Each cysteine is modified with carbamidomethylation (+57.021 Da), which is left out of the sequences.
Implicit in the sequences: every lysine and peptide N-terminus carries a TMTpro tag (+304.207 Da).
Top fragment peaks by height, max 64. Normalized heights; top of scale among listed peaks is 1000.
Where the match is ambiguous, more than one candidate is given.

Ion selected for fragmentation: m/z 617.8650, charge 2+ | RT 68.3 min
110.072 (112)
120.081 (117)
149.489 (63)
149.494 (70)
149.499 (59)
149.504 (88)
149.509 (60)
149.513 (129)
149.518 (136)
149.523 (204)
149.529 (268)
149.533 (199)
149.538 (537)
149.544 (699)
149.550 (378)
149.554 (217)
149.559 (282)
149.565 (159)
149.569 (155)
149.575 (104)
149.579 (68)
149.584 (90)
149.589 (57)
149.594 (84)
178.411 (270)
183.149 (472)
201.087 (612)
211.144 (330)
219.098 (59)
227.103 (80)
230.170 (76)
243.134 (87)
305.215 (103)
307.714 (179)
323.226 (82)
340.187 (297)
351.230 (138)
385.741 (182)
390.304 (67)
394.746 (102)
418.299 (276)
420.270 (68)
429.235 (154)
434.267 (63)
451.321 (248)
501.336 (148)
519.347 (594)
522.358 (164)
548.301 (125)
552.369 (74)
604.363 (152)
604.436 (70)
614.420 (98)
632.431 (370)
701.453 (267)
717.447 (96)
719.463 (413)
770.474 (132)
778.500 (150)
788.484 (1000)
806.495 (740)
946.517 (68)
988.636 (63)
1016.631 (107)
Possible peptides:
#1 LTISSPLEA, probability 99%
Elemental formula: C49[13C]7H96N10[15N]2O18; Monoisotopic mass: 1233.7141 Da; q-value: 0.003; From protein: Splicing factor 3B subunit 3 (SF3B3, Q15393); Neutral mass: 1233.715 Da; Peptide ends: one end was not made by the enzyme; Residues the ladder does not order: P6-L7, E8-A9
Interpreted peaks:
219.098 y2+
429.235 y4+
418.299 b1+
519.347 b2+
632.431 b3+
719.463 b4+
806.495 b5+
1016.631 b7+
201.087 y2-H2O+
501.336 b2-H2O+
614.420 b3-H2O+
701.453 b4-H2O+
788.484 b5-H2O+
390.304 a1+
604.436 a3+
778.500 a5+
988.636 a7+
340.187 internal PLE
305.215 cleaved tag

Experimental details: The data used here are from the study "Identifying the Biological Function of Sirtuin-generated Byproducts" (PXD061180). The sample was prepared from Homo sapiens. Recorded for this sample: strain: HCT116; material: cell lysate; extract: soluble fraction after 48-58 °C heat gradient; multiplexed treatments: water control, O-acetyl-ADP-ribose, ADP-ribose, nicotinamide, NAD, AMP (1 mM each). Protease for the digest: trypsin. Fragmentation by HCD; spectra measured on Orbitrap Fusion Lumos.